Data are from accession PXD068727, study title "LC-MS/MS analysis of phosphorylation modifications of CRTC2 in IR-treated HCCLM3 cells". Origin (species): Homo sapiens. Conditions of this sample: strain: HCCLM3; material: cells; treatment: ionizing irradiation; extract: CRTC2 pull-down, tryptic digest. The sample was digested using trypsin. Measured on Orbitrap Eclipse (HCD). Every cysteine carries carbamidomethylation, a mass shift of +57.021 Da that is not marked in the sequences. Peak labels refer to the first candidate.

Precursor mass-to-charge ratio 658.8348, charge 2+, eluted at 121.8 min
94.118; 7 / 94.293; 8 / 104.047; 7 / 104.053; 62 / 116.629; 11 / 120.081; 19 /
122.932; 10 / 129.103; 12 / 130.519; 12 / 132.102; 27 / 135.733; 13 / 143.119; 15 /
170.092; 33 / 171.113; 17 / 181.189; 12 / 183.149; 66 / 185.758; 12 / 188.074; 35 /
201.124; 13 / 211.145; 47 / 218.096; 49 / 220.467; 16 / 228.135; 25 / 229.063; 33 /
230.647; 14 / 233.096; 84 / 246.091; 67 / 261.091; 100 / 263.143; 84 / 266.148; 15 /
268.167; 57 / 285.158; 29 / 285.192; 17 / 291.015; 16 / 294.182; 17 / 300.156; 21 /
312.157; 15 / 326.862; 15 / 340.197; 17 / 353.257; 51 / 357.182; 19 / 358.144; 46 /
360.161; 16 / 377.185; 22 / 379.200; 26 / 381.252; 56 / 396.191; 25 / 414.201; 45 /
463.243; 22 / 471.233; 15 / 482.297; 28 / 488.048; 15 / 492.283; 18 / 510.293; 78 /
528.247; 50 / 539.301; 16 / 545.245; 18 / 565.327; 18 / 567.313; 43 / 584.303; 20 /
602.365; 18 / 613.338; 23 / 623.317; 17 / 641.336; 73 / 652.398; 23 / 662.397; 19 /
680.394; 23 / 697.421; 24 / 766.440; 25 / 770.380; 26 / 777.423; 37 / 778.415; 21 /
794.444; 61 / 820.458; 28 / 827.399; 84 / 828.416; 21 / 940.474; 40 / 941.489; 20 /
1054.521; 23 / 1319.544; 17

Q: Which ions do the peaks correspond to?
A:
  104.053 immonium M
  132.102 y1+
  233.096 a2+
  261.091 b2+
  263.143 y2+
  268.167 internal-PLG
  285.158 internal-GLN
  300.156 internal-GLE
  358.144 b3+
  360.161 y3-NH3+
  377.185 y3+
  381.252 internal-PLGL
  414.201 internal-EGLN
  471.233 b4+
  510.293 internal-PLGLE
  528.247 b5+
  567.313 internal-PLGLEG
  613.338 a6+
  623.317 b6-H2O+
  641.336 b6+
  770.380 b7+
  827.399 b8+
  940.474 b9+
  1054.521 b10+

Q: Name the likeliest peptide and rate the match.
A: MEPLGLEGLNML
ID confidence: near certain

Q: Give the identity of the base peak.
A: The peak at m/z 261.091 is b2+: the first 2 residues (ME), charge 1+.